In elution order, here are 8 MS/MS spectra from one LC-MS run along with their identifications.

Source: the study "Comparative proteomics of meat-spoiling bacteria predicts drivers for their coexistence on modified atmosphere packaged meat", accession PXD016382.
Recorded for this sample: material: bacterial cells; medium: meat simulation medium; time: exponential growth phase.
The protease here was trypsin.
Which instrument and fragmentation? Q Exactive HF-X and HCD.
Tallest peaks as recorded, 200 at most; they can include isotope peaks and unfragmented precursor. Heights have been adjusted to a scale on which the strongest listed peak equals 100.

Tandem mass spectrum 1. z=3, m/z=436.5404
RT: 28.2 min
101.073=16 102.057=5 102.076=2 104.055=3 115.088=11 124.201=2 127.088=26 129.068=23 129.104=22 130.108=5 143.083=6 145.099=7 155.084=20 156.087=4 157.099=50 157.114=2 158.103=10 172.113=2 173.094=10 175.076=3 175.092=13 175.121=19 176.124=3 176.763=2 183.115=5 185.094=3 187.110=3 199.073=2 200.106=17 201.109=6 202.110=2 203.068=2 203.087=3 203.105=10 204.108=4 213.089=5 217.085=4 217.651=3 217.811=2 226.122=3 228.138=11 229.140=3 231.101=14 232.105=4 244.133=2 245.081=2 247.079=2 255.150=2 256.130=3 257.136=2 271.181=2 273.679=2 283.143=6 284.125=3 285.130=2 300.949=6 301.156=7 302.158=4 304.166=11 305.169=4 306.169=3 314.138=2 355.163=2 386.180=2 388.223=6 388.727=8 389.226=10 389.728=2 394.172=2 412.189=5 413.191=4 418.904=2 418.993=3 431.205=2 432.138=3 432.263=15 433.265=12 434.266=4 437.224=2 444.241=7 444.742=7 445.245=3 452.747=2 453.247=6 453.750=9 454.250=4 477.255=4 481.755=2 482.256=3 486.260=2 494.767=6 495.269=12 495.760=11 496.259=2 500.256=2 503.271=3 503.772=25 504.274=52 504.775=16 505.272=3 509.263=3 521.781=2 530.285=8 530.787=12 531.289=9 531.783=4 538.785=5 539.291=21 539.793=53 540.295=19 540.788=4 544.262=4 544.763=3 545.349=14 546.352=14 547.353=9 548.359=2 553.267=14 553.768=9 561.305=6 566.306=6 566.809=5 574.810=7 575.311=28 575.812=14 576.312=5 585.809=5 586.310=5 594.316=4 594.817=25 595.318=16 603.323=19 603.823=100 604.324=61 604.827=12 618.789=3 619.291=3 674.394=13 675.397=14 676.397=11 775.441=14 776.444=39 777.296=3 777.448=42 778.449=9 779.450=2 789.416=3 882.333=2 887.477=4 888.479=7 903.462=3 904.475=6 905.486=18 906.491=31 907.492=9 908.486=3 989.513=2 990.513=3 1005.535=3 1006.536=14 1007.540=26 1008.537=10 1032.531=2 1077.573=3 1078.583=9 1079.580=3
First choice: AMDSNDIEKER
Confidence: 90%
Formula: C51H86N16O22S
Residues the ladder does not order: none
Ion assignments: 102.057 [imm. E] | 104.055 [imm. M] | 175.092 [a2] | 175.121 [y1] | 176.124 [y1 M+1] | 203.087 [b2] | 304.166 [y2] | 305.169 [y2 M+1] | 432.263 [y3] | 495.760 [y8 2+] | 496.259 [y8 2+ M+1] | 544.262 [y9-H2O 2+] | 544.763 [y9-H2O 2+ M+1] | 553.267 [y9 2+] | 553.768 [y9 2+ M+1] | 561.305 [y4] | 618.789 [y10 2+] | 619.291 [y10 2+ M+1] | 674.394 [y5] | 789.416 [y6] | 903.462 [y7]
Likely co-fragmented peptide: VGAATETELKER/3 at m/z 435.24, with 157.099 [b2] | 228.138 [b3] | 545.349 [y4] | 775.441 [y6] | 1005.535 [y8]

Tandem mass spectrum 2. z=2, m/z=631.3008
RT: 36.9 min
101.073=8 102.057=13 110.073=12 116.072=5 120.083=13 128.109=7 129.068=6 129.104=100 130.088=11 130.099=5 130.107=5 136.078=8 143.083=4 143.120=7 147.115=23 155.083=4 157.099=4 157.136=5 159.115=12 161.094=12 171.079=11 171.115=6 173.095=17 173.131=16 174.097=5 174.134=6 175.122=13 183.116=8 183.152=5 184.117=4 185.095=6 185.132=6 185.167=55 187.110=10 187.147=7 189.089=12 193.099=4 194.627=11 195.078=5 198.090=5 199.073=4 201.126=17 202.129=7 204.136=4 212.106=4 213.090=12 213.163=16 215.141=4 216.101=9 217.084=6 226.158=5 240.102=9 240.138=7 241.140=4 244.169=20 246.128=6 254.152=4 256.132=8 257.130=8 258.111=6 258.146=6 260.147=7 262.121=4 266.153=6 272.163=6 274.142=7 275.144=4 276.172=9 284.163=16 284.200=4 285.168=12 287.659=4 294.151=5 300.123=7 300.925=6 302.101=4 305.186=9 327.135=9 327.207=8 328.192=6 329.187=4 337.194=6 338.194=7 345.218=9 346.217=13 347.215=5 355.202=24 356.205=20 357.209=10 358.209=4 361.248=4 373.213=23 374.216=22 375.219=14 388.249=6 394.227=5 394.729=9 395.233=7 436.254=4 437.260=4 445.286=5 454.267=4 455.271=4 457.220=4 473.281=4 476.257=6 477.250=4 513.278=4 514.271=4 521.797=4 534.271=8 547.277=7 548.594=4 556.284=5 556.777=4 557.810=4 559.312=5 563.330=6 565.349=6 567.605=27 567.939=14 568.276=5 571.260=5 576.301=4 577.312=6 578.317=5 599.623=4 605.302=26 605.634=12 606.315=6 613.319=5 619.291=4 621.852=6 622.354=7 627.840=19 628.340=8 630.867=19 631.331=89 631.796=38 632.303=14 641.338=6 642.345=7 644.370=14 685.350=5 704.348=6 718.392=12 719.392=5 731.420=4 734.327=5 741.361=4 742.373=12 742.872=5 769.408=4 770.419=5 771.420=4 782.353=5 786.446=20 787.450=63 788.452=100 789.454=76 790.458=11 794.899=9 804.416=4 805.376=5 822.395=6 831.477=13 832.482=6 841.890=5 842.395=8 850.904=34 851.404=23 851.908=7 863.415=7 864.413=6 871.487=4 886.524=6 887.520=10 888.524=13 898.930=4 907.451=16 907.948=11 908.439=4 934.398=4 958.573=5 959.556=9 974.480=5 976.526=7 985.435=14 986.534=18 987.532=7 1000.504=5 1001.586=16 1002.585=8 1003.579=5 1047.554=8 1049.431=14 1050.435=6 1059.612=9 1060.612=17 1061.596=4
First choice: LVDEAYNYM[Oxidation]K
Confidence: 90%
Formula: C56H84N12O19S
Residues the ladder does not order: L1-V2
Ion assignments: 130.088 [y1-NH3] | 136.078 [imm. Y] | 147.115 [y1] | 185.167 [a2] | 213.163 [b2] | 294.151 [y2] | 328.192 [b3] | 457.220 [b4] | 571.260 [y4] | 734.327 [y5] | 741.361 [y6-CH4SO] | 805.376 [b7] | 934.398 [y7] | 1049.431 [y8] | 1050.435 [y8 M+1]

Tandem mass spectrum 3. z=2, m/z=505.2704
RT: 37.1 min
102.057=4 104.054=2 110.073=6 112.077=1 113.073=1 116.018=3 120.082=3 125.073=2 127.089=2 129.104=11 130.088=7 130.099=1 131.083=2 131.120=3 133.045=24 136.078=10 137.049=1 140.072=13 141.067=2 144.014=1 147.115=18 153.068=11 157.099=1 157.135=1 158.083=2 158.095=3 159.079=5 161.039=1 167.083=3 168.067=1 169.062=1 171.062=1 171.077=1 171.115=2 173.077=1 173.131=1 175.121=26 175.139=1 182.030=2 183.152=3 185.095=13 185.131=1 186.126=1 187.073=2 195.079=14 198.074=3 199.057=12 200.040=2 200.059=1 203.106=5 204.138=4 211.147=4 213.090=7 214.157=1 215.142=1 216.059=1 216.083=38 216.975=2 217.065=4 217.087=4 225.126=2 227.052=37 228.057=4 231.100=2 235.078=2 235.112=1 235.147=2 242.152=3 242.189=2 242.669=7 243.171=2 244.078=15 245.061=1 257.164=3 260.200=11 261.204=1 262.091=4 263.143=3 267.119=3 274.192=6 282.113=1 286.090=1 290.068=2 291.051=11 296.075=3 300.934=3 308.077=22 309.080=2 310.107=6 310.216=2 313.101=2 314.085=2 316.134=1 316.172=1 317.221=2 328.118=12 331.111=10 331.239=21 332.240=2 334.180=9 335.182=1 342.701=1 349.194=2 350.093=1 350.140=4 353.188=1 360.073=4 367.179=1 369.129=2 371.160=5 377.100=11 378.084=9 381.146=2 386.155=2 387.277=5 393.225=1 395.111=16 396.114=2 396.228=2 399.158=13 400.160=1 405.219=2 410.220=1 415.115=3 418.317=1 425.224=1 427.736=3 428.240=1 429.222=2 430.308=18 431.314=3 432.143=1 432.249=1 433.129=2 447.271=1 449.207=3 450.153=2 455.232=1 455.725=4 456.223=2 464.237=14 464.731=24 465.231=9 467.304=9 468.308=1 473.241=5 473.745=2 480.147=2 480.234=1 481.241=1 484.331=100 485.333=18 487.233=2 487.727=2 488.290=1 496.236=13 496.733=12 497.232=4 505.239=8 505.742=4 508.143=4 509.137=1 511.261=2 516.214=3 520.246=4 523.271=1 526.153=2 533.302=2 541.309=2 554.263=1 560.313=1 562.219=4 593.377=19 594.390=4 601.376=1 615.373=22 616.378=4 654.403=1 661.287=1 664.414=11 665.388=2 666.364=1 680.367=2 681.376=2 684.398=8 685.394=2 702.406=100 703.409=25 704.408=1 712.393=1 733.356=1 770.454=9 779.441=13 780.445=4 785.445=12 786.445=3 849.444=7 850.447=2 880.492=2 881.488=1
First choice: ETDAYVALK
Confidence: 99%
Formula: C45H72N10O16
Residues the ladder does not order: none
Ion assignments: 102.057 [a1] | 129.104 [y1-H2O] | 130.088 [y1-NH3] | 136.078 [imm. Y] | 147.115 [y1] | 203.106 [a2] | 213.090 [b2-H2O] | 231.100 [b2] | 242.189 [y2-H2O] | 260.200 [y2] | 261.204 [y2 M+1] | 328.118 [b3-H2O] | 331.239 [y3] | 332.240 [y3 M+1] | 399.158 [b4-H2O] | 400.160 [b4-H2O M+1] | 430.308 [y4] | 431.314 [y4 M+1] | 562.219 [b5-H2O] | 593.377 [y5] | 661.287 [b6-H2O] | 664.414 [y6] | 779.441 [y7] | 780.445 [y7 M+1] | 880.492 [y8] | 881.488 [y8 M+1]
Likely co-fragmented peptide: C[Carbamidomethyl]M[Oxidation]SMPLVR/2 at m/z 505.24, with 175.121 [y1] | 274.192 [y2] | 308.077 [b2] | 387.277 [y3] | 395.111 [b3] | 484.331 [y4] | 526.153 [b4] | 615.373 [y5] | 702.406 [y6] | 849.444 [y7]

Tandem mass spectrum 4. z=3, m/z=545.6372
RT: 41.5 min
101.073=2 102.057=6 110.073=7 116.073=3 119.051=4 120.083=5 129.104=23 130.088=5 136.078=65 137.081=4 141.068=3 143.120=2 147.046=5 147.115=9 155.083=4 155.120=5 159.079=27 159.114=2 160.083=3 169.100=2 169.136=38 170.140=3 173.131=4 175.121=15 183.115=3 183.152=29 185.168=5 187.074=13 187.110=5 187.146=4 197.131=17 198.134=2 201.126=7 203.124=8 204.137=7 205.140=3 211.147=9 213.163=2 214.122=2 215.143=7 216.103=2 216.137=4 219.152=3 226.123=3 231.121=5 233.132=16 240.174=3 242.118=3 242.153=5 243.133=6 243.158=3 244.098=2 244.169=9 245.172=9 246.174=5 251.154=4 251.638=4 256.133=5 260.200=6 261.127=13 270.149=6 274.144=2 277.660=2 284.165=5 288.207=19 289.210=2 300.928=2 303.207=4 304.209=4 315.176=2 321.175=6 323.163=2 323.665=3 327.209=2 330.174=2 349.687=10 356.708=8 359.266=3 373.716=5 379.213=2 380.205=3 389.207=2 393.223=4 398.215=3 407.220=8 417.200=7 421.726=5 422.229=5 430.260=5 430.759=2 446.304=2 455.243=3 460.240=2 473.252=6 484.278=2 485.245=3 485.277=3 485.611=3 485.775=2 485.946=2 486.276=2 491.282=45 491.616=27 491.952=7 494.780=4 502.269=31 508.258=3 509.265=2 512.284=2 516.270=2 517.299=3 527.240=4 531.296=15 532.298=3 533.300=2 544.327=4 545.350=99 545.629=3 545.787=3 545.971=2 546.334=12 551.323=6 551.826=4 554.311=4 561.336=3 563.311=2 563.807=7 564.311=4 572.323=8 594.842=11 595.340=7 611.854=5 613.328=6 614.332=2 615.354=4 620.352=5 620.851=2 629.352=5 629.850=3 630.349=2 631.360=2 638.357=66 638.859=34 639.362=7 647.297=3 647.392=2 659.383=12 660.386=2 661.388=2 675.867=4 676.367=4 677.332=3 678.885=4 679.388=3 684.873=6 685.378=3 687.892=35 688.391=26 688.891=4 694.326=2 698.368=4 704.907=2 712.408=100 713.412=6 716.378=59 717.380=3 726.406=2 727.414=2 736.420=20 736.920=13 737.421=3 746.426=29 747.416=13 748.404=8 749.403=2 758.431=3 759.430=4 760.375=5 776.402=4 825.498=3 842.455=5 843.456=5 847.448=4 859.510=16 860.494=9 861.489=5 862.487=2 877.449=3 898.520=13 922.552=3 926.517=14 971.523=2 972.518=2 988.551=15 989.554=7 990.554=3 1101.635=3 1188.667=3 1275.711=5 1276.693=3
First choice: YPVSSLEISKNEIR
Confidence: 99%
Formula: C72H119N19O24
Residues the ladder does not order: S9-K10, N11-E12
Ion assignments: 102.057 [imm. E] | 136.078 [imm. Y] | 137.081 [imm. Y M+1] | 175.121 [y1] | 233.132 [a2] | 256.133 [VSS-H2O internal] | 261.127 [b2] | 274.144 [VSS internal] | 284.165 [PVS internal] | 288.207 [y2] | 289.210 [y2 M+1] | 373.716 [y6 2+] | 430.260 [y7 2+] | 430.759 [y7 2+ M+1] | 485.277 [KNEI internal] | 491.282 [y13 3+] | 491.616 [y13 3+ M+1] | 491.952 [y13 3+ M+2] | 494.780 [y8 2+] | 531.296 [y4] | 532.298 [y4 M+1] | 551.323 [y9 2+] | 551.826 [y9 2+ M+1] | 594.842 [y10 2+] | 595.340 [y10 2+ M+1] | 613.328 [PVSSLE internal] | 614.332 [PVSSLE internal M+1] | 629.352 [y11-H2O 2+] | 629.850 [y11-H2O 2+ M+1] | 630.349 [y11-H2O 2+ M+2] | 638.357 [y11 2+] | 638.859 [y11 2+ M+1] | 639.362 [y11 2+ M+2] | 678.885 [y12-H2O 2+] | 679.388 [y12-H2O 2+ M+1] | 687.892 [y12 2+] | 688.391 [y12 2+ M+1] | 688.891 [y12 2+ M+2] | 727.414 [y13-H2O 2+] | 736.420 [y13 2+] | 736.920 [y13 2+ M+1] | 737.421 [y13 2+ M+2] | 746.426 [y6] | 859.510 [y7] | 971.523 [y8-NH3] | 972.518 [y8-NH3 M+1] | 988.551 [y8] | 989.554 [y8 M+1] | 990.554 [y8 M+2] | 1101.635 [y9] | 1188.667 [y10] | 1275.711 [y11]

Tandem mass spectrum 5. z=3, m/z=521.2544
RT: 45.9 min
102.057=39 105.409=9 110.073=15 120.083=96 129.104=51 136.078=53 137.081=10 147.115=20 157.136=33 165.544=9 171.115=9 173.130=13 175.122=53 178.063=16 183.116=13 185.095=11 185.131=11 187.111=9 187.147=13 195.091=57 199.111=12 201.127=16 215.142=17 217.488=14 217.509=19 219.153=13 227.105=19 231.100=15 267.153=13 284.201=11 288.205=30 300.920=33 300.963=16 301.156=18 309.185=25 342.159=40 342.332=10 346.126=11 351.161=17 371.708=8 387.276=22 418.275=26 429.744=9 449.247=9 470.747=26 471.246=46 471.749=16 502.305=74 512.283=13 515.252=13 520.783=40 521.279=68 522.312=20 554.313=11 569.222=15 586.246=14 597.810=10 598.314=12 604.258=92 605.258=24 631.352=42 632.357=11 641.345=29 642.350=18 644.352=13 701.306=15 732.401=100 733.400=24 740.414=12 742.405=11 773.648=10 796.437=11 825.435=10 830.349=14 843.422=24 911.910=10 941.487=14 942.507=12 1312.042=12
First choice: GHFFDPETEDVIR
Confidence: 99%
Formula: C70H100N18O23
Residues the ladder does not order: G1-H2, F4-D5
Ion assignments: 102.057 [imm. E] | 110.073 [imm. H] | 120.083 [imm. F] | 175.122 [y1] | 195.091 [b2] | 199.111 [PE-CO internal] | 227.105 [PE internal] | 231.100 [ET internal] | 288.205 [y2] | 342.159 [b3] | 346.126 [TED internal] | 351.161 [b6 2+] | 387.276 [y3] | 470.747 [y8-H2O 2+] | 471.246 [y8-NH3 2+] | 471.749 [y8-NH3 2+ M+1] | 502.305 [y4] | 515.252 [prec-H2O 3+] | 586.246 [b5-H2O] | 604.258 [b5] | 605.258 [b5 M+1] | 631.352 [y5] | 632.357 [y5 M+1] | 701.306 [b6] | 732.401 [y6] | 733.400 [y6 M+1] | 830.349 [b7] | 843.422 [y7-H2O] | 941.487 [y8-NH3]

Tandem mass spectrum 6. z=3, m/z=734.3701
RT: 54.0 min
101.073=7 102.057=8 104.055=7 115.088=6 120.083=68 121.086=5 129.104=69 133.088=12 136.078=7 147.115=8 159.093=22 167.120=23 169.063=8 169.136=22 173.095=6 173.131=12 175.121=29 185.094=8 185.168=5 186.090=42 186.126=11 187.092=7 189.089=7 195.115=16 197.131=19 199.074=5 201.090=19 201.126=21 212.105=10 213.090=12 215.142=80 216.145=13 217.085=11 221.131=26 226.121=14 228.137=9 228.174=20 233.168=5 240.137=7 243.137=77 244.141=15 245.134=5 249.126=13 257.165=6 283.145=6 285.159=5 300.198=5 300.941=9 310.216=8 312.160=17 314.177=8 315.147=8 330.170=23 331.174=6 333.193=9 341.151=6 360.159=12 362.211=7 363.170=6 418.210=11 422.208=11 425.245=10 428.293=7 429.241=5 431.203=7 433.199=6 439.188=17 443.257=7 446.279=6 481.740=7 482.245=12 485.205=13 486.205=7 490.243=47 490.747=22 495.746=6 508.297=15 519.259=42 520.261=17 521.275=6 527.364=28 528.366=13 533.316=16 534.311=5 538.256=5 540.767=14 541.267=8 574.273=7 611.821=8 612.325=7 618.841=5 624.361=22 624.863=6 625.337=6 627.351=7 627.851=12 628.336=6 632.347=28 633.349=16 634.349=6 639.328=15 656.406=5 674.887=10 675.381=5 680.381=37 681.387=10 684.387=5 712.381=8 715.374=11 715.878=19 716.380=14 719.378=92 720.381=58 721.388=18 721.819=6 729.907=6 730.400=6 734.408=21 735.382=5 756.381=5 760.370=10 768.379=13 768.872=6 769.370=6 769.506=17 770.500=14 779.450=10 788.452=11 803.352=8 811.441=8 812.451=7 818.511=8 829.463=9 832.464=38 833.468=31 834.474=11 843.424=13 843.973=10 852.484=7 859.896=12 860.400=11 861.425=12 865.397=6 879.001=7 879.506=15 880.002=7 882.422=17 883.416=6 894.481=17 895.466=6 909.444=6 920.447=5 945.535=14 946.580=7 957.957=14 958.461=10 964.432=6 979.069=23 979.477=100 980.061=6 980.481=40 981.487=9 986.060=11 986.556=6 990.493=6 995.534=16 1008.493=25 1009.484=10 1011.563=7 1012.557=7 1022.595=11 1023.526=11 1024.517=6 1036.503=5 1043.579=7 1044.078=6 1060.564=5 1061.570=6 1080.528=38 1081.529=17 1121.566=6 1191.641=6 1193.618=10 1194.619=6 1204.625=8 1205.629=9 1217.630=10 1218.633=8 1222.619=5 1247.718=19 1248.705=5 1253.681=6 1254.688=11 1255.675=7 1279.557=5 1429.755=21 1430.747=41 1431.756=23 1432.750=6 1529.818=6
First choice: AGKEGMSVTFITPNEMGYLR
Confidence: 99%
Formula: C96H153N25O30S2
Residues the ladder does not order: A1-K3, E4-M6, S7-V8, E15-M16, G17-L19
Ion assignments: 101.073 [a2] | 102.057 [imm. E] | 104.055 [imm. M] | 120.083 [imm. F] | 121.086 [imm. F M+1] | 136.078 [imm. Y] | 175.121 [y1] | 185.094 [b4-NH3 2+] | 240.137 [b3-NH3] | 257.165 [b3] | 341.151 [PNE internal] | 362.211 [TFI internal] | 422.208 [b9-H2O 2+] | 433.199 [y7-NH3 2+] | 490.243 [y8 2+] | 490.747 [y8 2+ M+1] | 495.746 [b10-H2O 2+] | 508.297 [y4] | 540.767 [y9 2+] | 541.267 [y9 2+ M+1] | 574.273 [b6] | 611.821 [b12 2+] | 612.325 [b12 2+ M+1] | 760.370 [b8] | 768.379 [y6] | 861.425 [b9] | 865.397 [y7-NH3] | 882.422 [y7] | 979.477 [y8] | 980.481 [y8 M+1] | 981.487 [y8 M+2] | 990.493 [b10-H2O] | 1008.493 [b10] | 1080.528 [y9] | 1081.529 [y9 M+1] | 1193.618 [y10] | 1194.619 [y10 M+1] | 1204.625 [b12-H2O] | 1205.629 [b12-H2O M+1] | 1222.619 [b12]

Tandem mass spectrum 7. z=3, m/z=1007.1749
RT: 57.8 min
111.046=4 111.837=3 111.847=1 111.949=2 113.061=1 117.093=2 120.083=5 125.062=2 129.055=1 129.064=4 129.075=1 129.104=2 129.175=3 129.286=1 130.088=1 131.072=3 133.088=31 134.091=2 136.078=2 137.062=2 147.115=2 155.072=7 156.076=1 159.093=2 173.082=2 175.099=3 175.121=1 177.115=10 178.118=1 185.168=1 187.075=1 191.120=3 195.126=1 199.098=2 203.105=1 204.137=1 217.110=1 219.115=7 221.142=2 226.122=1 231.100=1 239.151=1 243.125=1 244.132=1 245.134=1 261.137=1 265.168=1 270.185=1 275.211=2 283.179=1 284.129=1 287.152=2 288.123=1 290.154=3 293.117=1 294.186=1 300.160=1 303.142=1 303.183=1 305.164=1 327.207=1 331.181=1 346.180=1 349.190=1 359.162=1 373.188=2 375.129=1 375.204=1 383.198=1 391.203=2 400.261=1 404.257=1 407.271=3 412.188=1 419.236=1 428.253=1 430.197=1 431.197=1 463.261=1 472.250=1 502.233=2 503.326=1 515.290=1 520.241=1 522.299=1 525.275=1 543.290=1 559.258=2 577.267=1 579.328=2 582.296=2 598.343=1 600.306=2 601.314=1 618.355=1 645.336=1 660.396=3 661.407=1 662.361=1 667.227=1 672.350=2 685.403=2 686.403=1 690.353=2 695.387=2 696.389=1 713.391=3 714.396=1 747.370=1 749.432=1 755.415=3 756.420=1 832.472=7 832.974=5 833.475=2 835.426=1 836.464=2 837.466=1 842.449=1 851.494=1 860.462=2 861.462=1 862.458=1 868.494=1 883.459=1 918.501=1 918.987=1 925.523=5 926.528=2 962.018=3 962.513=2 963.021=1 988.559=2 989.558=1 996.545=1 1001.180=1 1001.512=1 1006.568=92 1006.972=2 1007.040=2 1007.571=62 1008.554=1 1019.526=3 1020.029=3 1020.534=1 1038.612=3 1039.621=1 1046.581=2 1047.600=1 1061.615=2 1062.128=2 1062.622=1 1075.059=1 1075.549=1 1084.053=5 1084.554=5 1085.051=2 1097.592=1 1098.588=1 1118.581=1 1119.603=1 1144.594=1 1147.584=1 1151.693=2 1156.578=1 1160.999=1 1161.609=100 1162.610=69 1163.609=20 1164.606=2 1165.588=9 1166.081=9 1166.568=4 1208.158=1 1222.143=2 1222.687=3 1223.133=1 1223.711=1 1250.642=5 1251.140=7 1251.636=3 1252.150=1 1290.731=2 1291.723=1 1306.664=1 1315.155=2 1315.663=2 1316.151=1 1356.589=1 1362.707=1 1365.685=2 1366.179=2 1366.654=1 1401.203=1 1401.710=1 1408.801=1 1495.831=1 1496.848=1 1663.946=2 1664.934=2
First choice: FAATEGLYEDSGDPASWALLGIHDVEKK
Confidence: 99%
Formula: C136H203N33O45
Residues the ladder does not order: F1-A2, G12-D13, P14-A18
Ion assignments: 120.083 [imm. F] | 129.104 [y1-H2O] | 130.088 [y1-NH3] | 136.078 [imm. Y] | 147.115 [y1] | 159.093 [imm. W] | 191.120 [a2] | 219.115 [b2] | 226.122 [AAT-H2O internal] | 244.132 [AAT internal] | 275.211 [y2] | 284.129 [DPA internal] | 288.123 [TEG internal] | 290.154 [b3] | 300.160 [EGL internal] | 359.162 [ATEG internal] | 373.188 [b4-H2O] | 391.203 [b4] | 404.257 [y3] | 463.261 [y8 2+] | 472.250 [DVEK internal] | 502.233 [b5-H2O] | 503.326 [y4] | 559.258 [b6-H2O] | 577.267 [b6] | 618.355 [y5] | 662.361 [a7] | 672.350 [b7-H2O] | 690.353 [b7] | 755.415 [y6] | 756.420 [y6 M+1] | 832.472 [y15 2+] | 832.974 [y15 2+ M+1] | 833.475 [y15 2+ M+2] | 868.494 [y7] | 918.501 [y17 2+] | 925.523 [y8] | 926.528 [y8 M+1] | 962.018 [y18 2+] | 962.513 [y18 2+ M+1] | 963.021 [y18 2+ M+2] | 1001.180 [prec-H2O 3+] | 1001.512 [prec-H2O 3+ M+1] | 1019.526 [y19 2+] | 1020.029 [y19 2+ M+1] | 1020.534 [y19 2+ M+2] | 1038.612 [y9] | 1039.621 [y9 M+1] | 1084.053 [y20 2+] | 1084.554 [y20 2+ M+1] | 1085.051 [y20 2+ M+2] | 1151.693 [y10] | 1156.578 [y21-H2O 2+] | 1165.588 [y21 2+] | 1166.081 [y21 2+ M+1] | 1250.642 [y23 2+] | 1251.140 [y23 2+ M+1] | 1251.636 [y23 2+ M+2] | 1315.155 [y24 2+] | 1315.663 [y24 2+ M+1] | 1356.589 [b13] | 1365.685 [y25 2+] | 1366.179 [y25 2+ M+1] | 1401.203 [y26 2+] | 1401.710 [y26 2+ M+1] | 1663.946 [y15]

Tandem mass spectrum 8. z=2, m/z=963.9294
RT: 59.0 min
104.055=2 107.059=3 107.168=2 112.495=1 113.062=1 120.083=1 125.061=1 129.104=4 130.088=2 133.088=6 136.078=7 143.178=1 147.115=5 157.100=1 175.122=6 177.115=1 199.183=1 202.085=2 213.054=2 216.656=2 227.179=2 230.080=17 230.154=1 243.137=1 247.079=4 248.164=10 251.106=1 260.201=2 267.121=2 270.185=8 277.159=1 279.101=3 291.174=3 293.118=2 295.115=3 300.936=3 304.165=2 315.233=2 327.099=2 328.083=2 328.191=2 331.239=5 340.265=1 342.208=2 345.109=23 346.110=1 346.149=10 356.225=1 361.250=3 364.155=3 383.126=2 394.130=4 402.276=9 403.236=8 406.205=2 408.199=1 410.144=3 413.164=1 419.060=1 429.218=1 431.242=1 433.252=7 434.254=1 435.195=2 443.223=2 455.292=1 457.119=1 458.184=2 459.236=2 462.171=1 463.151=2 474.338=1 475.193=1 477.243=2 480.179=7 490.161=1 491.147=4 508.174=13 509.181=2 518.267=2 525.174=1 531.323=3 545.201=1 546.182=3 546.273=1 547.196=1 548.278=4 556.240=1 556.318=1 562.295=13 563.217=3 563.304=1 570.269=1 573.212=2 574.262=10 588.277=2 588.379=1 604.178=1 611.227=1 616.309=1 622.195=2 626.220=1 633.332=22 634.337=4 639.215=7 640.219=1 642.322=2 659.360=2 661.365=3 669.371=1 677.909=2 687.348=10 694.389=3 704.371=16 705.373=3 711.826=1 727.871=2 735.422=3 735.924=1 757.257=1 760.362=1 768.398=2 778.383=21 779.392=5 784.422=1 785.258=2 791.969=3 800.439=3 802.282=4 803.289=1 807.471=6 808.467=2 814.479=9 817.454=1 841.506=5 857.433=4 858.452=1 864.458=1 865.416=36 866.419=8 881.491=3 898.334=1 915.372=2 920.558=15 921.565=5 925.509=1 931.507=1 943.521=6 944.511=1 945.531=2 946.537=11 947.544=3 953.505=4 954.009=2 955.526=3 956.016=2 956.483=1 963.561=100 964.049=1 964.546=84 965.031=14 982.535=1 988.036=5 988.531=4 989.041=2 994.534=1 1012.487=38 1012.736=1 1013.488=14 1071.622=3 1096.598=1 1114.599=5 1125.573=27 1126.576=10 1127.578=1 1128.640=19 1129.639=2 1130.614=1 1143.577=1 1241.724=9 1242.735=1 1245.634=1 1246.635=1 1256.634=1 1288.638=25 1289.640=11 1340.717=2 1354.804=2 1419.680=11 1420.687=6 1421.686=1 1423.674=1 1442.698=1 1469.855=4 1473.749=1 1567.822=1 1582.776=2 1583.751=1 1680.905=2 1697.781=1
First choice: NDDYMYLFSPYDVER
Confidence: 99%
Formula: C87H119N19O29S
Residues the ladder does not order: N1-D2, P10-Y11
Ion assignments: 104.055 [imm. M] | 120.083 [imm. F] | 136.078 [imm. Y] | 175.122 [y1] | 202.085 [a2] | 213.054 [b2-NH3] | 230.080 [b2] | 251.106 [DY-CO internal] | 267.121 [YM-CO internal] | 277.159 [YL internal] | 279.101 [DY internal] | 295.115 [YM internal] | 304.165 [y2] | 327.099 [b3-H2O] | 328.083 [b3-NH3] | 345.109 [b3] | 346.110 [b3 M+1] | 394.130 [DDY internal] | 403.236 [y3] | 408.199 [MYL internal] | 410.144 [DYM internal] | 458.184 [YMY internal] | 480.179 [a4] | 490.161 [b4-H2O] | 491.147 [b4-NH3] | 508.174 [b4] | 509.181 [b4 M+1] | 518.267 [y4] | 525.174 [DDYM internal] | 573.212 [DYMY internal] | 622.195 [b5-NH3] | 639.215 [b5] | 640.219 [b5 M+1] | 778.383 [y6] | 779.392 [y6 M+1] | 785.258 [b6-NH3] | 802.282 [b6] | 803.289 [b6 M+1] | 865.416 [y7] | 866.419 [y7 M+1] | 898.334 [b7-NH3] | 915.372 [b7] | 1012.487 [y8] | 1013.488 [y8 M+1] | 1125.573 [y9] | 1126.576 [y9 M+1] | 1127.578 [y9 M+2] | 1288.638 [y10] | 1289.640 [y10 M+1] | 1419.680 [y11] | 1420.687 [y11 M+1] | 1421.686 [y11 M+2] | 1697.781 [y13]
Likely co-fragmented peptide: MDVIDLIGKEPENLITK/2 at m/z 964.54, with 147.115 [y1] | 247.079 [b2] | 248.164 [y2] | 346.149 [b3] | 361.250 [y3] | 459.236 [b4] | 474.338 [y4] | 574.262 [b5] | 588.379 [y5] | 687.348 [b6] | 814.479 [y7] | 943.521 [y8] | 1071.622 [y9] | 1114.599 [b10] | 1128.640 [y10] | 1241.724 [y11] | 1354.804 [y12] | 1567.822 [b14] | 1680.905 [b15]